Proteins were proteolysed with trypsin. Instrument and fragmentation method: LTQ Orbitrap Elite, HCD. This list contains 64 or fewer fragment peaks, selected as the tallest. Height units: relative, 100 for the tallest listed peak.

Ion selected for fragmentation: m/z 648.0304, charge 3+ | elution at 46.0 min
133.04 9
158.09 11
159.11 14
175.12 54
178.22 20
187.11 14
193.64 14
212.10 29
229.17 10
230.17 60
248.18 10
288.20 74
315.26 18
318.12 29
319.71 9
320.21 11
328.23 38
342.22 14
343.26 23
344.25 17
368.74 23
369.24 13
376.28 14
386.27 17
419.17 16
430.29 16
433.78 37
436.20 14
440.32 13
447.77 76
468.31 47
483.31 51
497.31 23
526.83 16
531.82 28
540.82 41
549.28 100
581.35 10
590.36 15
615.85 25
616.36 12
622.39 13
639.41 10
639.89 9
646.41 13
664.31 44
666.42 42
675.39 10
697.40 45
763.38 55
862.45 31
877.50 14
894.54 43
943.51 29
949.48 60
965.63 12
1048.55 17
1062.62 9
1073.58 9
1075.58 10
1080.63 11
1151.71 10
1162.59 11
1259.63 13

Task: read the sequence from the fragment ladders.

Precursor (3+) at m/z 648.0304: neutral mass 1941.069 Da.

Beginning at water plus a proton (19.018), read the y ions from the C-terminus:
y1 175.12: +156.10 = R
y3 436.20: +261.08 = a gap (could be C(+57.02) + T, or M(+15.99) + N, in either order)
y4 549.28: +113.08 = L/I
y5 664.31: +115.03 = D
y6 763.38: +99.07 = V
y7 862.45: +99.07 = V
y8 949.48: +87.03 = S
y9 1048.55: +99.07 = V
y10 1162.59: +114.04 = N
How far from the last y ion to MH+? 779.49 = an unassigned stretch

The b-ion series, read from the N-terminus, with a start of 1.007 (one proton):
b1 386.27: +385.26 = R with the terminal +229.16
b? 894.54: +508.27 = an unassigned stretch
b? 1080.63: +186.09 = a gap (could be W, or S + V, in either order)

The complement of y 1162.59 lies 394.22 from b 386.27: an unassigned stretch

Partial sequence: (tmt)-R[394.22]NVSVVDL[261.08]R. Each L may be isoleucine.

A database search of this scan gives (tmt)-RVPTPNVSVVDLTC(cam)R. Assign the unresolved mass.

394.22: VPTP, 394.222 by calculation
261.08: TC(cam), 261.078 by calculation
The whole peptide comes to 1941.067 Da, against 1941.069 measured.

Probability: 99%
Marked peaks: y1 175.12, y3 436.20, y4 549.28, y5 664.31, y6 763.38, y7 862.45, y8 949.48, y9 1048.55, y10 1162.59, b1 386.27, b1 2+ 193.64, b4 2+ 342.22, b6 894.54, b6 2+ 447.77, b7 2+ 497.31, b8 1080.63, b8 2+ 540.82, b9 2+ 590.36, b10 2+ 639.89, b11 2+ 697.40, y1-NH3 158.09, y2-NH3 318.12, y3-NH3 419.17, b2-NH3 468.31, b4-NH3 666.42, b6-NH3 877.50, b8-H2O 1062.62, b8-H2O 2+ 531.82, b9-H2O 2+ 581.35, internal VS-CO 159.11, internal VS 187.11, internal PN 212.10, C(cam) immonium 133.04, intact tag 230.17